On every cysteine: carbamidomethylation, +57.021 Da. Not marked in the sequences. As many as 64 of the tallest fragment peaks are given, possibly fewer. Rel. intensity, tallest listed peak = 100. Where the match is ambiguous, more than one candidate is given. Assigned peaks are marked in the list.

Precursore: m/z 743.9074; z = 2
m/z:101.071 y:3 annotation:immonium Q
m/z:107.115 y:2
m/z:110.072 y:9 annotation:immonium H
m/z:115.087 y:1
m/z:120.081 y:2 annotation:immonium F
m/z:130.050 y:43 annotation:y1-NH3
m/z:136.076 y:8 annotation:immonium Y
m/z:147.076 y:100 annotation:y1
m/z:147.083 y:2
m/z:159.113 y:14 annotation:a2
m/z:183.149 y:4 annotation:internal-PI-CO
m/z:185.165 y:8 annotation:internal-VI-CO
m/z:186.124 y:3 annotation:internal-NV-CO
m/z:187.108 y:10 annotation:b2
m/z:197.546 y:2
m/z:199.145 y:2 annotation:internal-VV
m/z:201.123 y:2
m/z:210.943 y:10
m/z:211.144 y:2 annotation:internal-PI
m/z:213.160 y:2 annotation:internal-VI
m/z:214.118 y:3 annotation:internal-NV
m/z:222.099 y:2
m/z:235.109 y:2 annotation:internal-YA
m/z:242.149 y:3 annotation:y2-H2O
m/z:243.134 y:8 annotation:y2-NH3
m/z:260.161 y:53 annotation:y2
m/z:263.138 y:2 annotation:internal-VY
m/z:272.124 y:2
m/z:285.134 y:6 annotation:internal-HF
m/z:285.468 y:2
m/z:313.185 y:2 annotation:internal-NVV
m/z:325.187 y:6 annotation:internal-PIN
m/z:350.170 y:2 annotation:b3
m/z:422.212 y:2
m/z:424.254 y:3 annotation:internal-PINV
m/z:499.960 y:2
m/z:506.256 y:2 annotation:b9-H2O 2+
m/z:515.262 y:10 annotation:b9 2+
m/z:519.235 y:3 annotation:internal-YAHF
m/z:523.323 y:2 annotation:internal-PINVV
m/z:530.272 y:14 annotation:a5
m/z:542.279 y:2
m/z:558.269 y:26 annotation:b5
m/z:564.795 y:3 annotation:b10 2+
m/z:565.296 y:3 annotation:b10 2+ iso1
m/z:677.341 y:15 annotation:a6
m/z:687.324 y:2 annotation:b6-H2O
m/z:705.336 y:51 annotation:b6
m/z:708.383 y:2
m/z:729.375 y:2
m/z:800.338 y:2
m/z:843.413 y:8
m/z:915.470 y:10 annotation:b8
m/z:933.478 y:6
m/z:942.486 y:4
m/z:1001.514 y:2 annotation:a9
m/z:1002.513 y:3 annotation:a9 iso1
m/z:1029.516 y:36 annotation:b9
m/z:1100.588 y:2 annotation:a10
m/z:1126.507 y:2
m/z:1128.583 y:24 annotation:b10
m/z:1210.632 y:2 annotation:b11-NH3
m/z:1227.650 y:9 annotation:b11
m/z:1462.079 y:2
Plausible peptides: {"SVYAHFPINVVIQ": 0.99}
Modified residues: none | Calculated mass: 1485.7980 Da | Error: +1.5 ppm | Protein's organism: Homo sapiens | Precursor neutral mass: 1485.800 Da | Specificity: one end was not made by the enzyme | Order not shown by the fragments: S1-V2, A4-H5, P7-I8

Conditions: Origin (species): Homo sapiens. Peptides were generated by digestion with trypsin. Acquisition: HCD on Q Exactive HF.